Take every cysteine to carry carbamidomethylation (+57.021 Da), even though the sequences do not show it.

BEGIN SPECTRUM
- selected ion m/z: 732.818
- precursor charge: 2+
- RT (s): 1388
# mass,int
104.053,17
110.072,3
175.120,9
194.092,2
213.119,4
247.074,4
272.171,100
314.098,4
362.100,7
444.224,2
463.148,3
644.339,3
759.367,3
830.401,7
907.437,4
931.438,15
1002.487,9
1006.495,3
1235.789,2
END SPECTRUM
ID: MDDTATADTVGDPR, almost certain, 99%
PTMs: none
Molecular formula: C57H93N17O26S
Backbone bonds with an ion: 10 of 13
Precursor neutral mass: 1463.621 Da
Residues whose order the peaks leave open: M1-D2, T9-V10, G11-D12
Peak identities: [(104.053, "imm M"), (175.120, "y1"), (247.074, "b2"), (272.171, "y2"), (362.100, "b3"), (444.224, "y4"), (463.148, "b4"), (644.339, "y6"), (759.367, "y7"), (830.401, "y8"), (931.438, "y9"), (1002.487, "y10")]

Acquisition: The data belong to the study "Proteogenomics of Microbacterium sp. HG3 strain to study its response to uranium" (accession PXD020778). Sampled organism(s): Microbacterium sp. Recorded for this sample: strain: HG3. The digest was prepared with trypsin. Measured on Q Exactive HF.